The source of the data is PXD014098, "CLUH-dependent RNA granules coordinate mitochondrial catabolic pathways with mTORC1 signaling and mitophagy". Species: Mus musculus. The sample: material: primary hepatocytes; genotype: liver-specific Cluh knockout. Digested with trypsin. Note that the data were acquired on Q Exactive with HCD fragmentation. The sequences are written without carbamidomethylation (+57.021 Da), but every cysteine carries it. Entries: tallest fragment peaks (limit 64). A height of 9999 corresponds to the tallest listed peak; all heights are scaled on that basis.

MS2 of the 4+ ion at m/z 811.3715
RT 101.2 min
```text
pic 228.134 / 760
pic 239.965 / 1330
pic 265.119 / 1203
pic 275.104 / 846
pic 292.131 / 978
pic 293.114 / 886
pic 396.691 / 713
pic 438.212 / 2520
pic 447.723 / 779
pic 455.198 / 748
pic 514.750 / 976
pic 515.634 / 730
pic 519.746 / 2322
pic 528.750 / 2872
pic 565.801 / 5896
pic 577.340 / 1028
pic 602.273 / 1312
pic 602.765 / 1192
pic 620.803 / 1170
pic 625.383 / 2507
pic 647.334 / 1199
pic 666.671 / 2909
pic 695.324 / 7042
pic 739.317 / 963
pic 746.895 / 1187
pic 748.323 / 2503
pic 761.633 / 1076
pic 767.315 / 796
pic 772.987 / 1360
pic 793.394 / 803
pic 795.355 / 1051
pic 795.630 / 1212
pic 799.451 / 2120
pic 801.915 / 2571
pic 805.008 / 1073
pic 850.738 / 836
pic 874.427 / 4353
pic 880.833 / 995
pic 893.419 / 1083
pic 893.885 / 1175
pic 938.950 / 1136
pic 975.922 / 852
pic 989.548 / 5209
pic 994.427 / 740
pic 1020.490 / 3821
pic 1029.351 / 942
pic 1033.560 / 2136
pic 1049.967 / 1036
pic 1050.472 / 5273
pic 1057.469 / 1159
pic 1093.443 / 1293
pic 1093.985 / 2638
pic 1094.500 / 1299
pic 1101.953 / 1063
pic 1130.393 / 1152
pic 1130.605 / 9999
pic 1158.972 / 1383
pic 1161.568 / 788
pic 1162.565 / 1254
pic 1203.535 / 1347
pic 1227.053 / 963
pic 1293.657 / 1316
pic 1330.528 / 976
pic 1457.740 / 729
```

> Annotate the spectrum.
265.119 internal TY
275.104 internal YE-H2O
292.131 internal YQ
293.114 internal YE
396.691 b8++
438.212 b9-H2O++
455.198 internal YQY
519.746 b10-H2O++
528.750 b10++
565.801 y10++
602.273 b11++
625.383 y5
647.334 y11++
695.324 b7
739.317 b13-H2O++
748.323 b13++
799.451 y7
874.427 y14++
893.419 b9
893.885 b15++
938.950 y15++
1020.490 y16++
1033.560 y9
1093.985 y17++
1130.605 y10
1203.535 b11
1293.657 y11

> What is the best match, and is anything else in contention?
GHRDTGAPTYM[Oxidation]YEYQYYPSFSSPQRPK [0.99]

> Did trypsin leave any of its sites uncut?
Yes: after R3 (1 in all).

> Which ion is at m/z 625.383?
m/z 625.383 represents y5, namely the last 5 residues (PQRPK), charge 1+.

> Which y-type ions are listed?
y5, y7, y9, y10, y11, y14, y15, y16 and y17.